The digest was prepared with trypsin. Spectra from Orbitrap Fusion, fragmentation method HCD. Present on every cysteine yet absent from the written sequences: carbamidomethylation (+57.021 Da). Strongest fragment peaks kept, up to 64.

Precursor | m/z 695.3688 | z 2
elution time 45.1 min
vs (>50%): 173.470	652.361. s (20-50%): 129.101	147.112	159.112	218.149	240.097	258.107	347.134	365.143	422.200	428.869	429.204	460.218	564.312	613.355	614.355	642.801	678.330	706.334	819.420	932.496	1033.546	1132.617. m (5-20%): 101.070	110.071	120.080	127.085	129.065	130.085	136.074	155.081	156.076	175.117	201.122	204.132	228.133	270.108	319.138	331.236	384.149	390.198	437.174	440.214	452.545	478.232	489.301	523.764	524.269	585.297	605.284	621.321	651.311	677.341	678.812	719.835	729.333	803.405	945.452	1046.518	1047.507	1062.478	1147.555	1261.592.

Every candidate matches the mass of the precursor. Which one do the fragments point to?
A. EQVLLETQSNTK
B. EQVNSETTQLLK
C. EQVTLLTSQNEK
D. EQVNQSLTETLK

Best fit: C

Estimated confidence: 0.90
Assigned peaks:
147.11: y1 +K
390.20: y3 +NE
605.28: y5 +SQ
706.33: y6 +T
819.42: y7 +L
932.50: y8 +L
1033.55: y9 +T
1132.62: y10 +V
258.11: b2 +EQ
129.10: y1-18
130.09: y1-17
240.10: b2-18
440.21: b4-18
101.07: imm Q